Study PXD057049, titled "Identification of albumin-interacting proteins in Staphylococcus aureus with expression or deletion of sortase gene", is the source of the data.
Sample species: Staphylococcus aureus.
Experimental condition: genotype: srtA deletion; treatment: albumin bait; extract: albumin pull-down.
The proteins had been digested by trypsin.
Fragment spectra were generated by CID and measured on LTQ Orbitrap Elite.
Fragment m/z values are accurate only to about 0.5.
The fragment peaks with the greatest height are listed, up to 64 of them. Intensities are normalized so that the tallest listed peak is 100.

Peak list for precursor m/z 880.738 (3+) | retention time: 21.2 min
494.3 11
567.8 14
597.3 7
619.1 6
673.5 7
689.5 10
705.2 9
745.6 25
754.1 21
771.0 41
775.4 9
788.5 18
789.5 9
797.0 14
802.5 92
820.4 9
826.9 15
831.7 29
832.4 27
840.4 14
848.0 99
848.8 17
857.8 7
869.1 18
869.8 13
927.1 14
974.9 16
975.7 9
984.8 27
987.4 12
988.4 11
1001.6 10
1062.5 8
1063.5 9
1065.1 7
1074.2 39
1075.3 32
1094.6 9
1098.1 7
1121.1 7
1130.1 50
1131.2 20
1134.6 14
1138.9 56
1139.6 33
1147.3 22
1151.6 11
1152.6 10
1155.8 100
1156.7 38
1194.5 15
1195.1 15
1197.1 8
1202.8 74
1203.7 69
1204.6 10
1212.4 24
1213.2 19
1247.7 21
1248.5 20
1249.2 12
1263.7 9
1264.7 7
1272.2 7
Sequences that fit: {"VHKE[+14.0157]C[+57.0215]C[+57.0215]HGD[+14.0157]LLEC[+57.0215]ADDRADLAK": "35%", "VHK[+14.0157]E[+14.0157]C[+57.0215]C[+57.0215]HGDLLEC[+57.0215]ADDRADLAK": "35%", "VHK[+14.0157]EC[+57.0215]C[+57.0215]HGD[+14.0157]LLEC[+57.0215]ADDRADLAK": "15%"}
Taxon: Bos taurus
Precursor neutral mass: 2639.192 Da
Peak annotations under the best match: 673.5: y_6 | 745.6: y_13(2+) | 754.1: b_12(2+) | 771.0: b_19(3+) | 788.5: y_7 | 789.5: y_7 iso1 | 848.0: y_21(3+) | 869.8: b_14(2+) | 927.1: b_15(2+) | 984.8: b_16(2+) | 987.4: y_17(2+) | 1062.5: b_17(2+) | 1098.1: b_18(2+) | 1134.6: y_10 | 1138.9: y_19(2+) | 1151.6: b_9 | 1152.6: b_9 iso1 | 1155.8: b_19(2+) | 1202.8: y_20(2+) | 1212.4: b_20(2+) | 1263.7: y_11